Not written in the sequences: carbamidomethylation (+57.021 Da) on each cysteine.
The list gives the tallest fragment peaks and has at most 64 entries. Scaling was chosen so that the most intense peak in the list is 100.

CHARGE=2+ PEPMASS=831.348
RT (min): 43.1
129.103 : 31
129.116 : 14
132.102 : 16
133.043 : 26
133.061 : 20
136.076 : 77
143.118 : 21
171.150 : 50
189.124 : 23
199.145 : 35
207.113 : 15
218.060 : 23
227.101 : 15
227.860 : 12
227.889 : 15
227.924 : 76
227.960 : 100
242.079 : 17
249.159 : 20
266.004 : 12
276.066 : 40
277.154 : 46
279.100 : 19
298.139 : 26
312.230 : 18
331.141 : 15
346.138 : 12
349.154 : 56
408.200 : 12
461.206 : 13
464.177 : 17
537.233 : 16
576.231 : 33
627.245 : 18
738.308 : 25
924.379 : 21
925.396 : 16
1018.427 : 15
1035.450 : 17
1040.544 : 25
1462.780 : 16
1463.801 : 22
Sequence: LYMENSPEAYDCGL (firm)
Explained intensity: 43%
Cleavages seen: 9 of 13
Taxon: Heterocephalus glaber
Order taken from the database: L1-Y2, N5-S6, P7-A9
What each peak is:
129.103 : 31 <?>
129.116 : 14 <?>
132.102 : 16 <y1>
133.043 : 26 <immonium C(cam)>
133.061 : 20 <?>
136.076 : 77 <immonium Y>
143.118 : 21 <?>
171.150 : 50 <?>
189.124 : 23 <y2>
199.145 : 35 <?>
207.113 : 15 <?>
218.060 : 23 <?>
227.101 : 15 <?>
227.860 : 12 <?>
227.889 : 15 <?>
227.924 : 76 <?>
227.960 : 100 <?>
242.079 : 17 <?>
249.159 : 20 <a2>
266.004 : 12 <?>
276.066 : 40 <?>
277.154 : 46 <b2>
279.100 : 19 <?>
298.139 : 26 <internal-PEA>
312.230 : 18 <?>
331.141 : 15 <?>
346.138 : 12 <?>
349.154 : 56 <y3>
408.200 : 12 <b3>
461.206 : 13 <internal-PEAY>
464.177 : 17 <y4>
537.233 : 16 <b4>
576.231 : 33 <internal-PEAYD>
627.245 : 18 <y5>
738.308 : 25 <b6>
924.379 : 21 <y8>
925.396 : 16 <?>
1018.427 : 15 <b9-NH3>
1035.450 : 17 <b9>
1040.544 : 25 <?>
1462.780 : 16 <?>
1463.801 : 22 <?>

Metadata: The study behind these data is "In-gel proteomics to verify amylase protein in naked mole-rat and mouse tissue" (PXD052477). Species in the dataset: Mus musculus and Heterocephalus glaber. Conditions of this sample: extract: in-gel tryptic digest. Peptides were produced with trypsin as the protease. Precursors were fragmented using HCD; instrument: Orbitrap Exploris 480.